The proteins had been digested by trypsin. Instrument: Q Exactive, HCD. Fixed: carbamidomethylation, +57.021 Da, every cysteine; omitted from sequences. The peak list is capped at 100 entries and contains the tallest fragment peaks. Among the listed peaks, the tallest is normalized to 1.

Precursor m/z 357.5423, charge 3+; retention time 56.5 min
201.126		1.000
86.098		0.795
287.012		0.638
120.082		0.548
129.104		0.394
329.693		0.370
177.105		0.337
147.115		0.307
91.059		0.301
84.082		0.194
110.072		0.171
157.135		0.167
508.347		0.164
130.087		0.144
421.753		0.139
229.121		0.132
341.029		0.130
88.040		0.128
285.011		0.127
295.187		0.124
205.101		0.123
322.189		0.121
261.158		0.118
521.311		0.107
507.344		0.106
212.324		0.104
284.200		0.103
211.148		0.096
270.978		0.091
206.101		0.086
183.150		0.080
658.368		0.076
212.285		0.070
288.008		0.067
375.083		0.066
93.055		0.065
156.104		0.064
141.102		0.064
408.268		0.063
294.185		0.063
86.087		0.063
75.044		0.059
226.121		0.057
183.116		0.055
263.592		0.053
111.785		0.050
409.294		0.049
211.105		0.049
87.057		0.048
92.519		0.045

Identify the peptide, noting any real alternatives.
#1 DLALHFLNK (98%)

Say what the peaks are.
{"K-NH3 immonium": 84.082, "L/I immonium": 86.098, "N immonium": 87.057, "a1": 88.040, "H immonium": 110.072, "F immonium": 120.082, "y1-H2O": 129.104, "y1-NH3": 130.087, "y1": 147.115, "a2": 201.126, "b2-H2O": 211.105, "b2": 229.121, "y2": 261.158, "internal ALH": 322.189, "y5^2+": 329.693, "y7^2+": 421.753, "y4": 521.311, "y5": 658.368}

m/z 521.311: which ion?
The peak at m/z 521.311 belongs to y4, i.e. the last 4 residues (FLNK), charge 1+.